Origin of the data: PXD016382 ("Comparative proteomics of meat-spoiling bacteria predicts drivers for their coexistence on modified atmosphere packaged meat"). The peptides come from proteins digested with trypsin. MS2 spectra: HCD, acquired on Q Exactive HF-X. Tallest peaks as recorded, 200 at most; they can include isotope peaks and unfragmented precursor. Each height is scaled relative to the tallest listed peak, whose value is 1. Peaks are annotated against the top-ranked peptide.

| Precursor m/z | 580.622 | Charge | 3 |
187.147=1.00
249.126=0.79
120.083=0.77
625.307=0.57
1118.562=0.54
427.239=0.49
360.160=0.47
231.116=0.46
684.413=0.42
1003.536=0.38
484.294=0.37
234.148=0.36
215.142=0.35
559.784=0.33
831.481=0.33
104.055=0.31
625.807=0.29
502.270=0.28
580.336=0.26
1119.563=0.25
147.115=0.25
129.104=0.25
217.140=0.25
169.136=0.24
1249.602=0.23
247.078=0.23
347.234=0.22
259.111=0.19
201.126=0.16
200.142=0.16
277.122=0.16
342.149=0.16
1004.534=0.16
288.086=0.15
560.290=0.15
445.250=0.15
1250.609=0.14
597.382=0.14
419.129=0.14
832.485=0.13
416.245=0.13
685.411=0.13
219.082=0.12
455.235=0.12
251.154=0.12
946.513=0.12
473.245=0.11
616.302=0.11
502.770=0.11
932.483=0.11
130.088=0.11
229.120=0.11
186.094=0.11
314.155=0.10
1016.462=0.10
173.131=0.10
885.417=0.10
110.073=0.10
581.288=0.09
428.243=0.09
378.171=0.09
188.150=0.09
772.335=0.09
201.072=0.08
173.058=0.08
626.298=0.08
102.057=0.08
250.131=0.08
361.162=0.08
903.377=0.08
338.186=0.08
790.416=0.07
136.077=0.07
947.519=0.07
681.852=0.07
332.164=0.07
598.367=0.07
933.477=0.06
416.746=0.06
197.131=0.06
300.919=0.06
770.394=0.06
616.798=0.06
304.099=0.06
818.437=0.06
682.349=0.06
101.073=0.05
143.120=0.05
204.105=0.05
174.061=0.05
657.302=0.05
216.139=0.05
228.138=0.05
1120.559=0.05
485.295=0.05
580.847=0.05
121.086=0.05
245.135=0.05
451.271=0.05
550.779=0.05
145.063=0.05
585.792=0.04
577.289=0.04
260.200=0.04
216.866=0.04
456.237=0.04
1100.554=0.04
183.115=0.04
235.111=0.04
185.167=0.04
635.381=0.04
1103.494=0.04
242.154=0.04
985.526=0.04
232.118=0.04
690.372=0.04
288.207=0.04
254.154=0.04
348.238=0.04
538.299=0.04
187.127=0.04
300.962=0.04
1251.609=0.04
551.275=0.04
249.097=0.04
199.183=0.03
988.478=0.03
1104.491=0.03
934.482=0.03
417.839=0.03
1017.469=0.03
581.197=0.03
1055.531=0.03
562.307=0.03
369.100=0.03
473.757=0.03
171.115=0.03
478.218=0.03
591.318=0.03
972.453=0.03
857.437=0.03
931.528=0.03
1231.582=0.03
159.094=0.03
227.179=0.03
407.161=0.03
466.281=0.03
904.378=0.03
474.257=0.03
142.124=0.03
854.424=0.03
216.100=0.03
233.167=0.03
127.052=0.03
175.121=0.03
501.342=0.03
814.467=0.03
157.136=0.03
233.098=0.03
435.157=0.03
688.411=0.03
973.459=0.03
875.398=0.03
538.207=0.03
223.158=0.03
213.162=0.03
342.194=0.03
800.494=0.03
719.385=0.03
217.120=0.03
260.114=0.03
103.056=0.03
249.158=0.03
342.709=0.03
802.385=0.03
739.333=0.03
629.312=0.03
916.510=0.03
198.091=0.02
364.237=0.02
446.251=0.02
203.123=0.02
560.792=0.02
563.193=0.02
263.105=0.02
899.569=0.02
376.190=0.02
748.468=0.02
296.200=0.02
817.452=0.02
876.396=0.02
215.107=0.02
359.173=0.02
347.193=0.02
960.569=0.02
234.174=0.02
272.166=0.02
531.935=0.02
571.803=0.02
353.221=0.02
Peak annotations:
102.057 a1
104.055 imm M
110.073 imm H
120.083 imm F
121.086 imm F isotope
129.104 y1-H2O
130.088 y1-NH3
145.063 DG-CO internal
147.115 y1
173.058 DG internal
173.131 SL-CO internal
183.115 SL-H2O internal
187.147 TI-CO internal
188.150 TI-CO internal isotope
197.131 TI-H2O internal
201.126 SL internal
215.142 TI internal
216.139 y2-H2O
217.120 y2-NH3
217.140 IM-CO internal
219.082 MD-CO internal
223.158 LH-CO internal
234.148 y2
235.111 FS internal
245.135 IM internal
247.078 MD internal
249.126 a2
250.131 a2 isotope
251.154 LH internal
259.111 b2-H2O
260.114 b2-H2O isotope
263.105 DF internal
277.122 b2
288.086 DGD internal
304.099 MDG internal
338.186 SLH internal
342.709 y6++
347.234 y3
348.238 y3 isotope
360.160 b3-H2O
361.162 b3-H2O isotope
364.237 LHL internal
378.171 b3
407.161 GDFS internal
416.245 y7++
416.746 y7++ isotope
419.129 MDGD internal
435.157 DGDF internal
451.271 SLHL internal
466.281 y4-H2O
473.245 b4-H2O
473.757 y8++
474.257 y8++ isotope
484.294 y4
485.295 y4 isotope
502.270 y9++
502.770 y9++ isotope
550.779 y10-H2O++
551.275 y10-H2O++ isotope
559.784 y10++
560.290 y10++ isotope
560.792 y10++ 2nd isotope
597.382 y5
616.302 y11-H2O++
616.798 y11-H2O++ isotope
625.307 y11++
625.807 y11++ isotope
681.852 y12++
682.349 y12++ isotope
684.413 y6
685.411 y6 isotope
831.481 y7
832.485 y7 isotope
946.513 y8
947.519 y8 isotope
985.526 y9-H2O
1003.536 y9
1004.534 y9 isotope
1100.554 y10-H2O
1118.562 y10
1119.563 y10 isotope
1120.559 y10 2nd isotope
1249.602 y11
1250.609 y11 isotope
1251.609 y11 2nd isotope
Peptide call: EFTIMDGDFSLHLSK, probability 99%
Chemical formula: C78H118N18O25S
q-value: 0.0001
Source protein: Biotin carboxyl carrier protein of acetyl-CoA carboxylase (accB, A0A9Q3SWC7)
Measured neutral mass: 1738.844 Da
Order taken from the database: E1-F2
Likely co-fragmented peptide: DLIQLVSEDK, charge 2, m/z 580.32; its peaks: b2 229.120, y4 478.218, y5 577.289, y6 690.372, y7 818.437, y8 931.528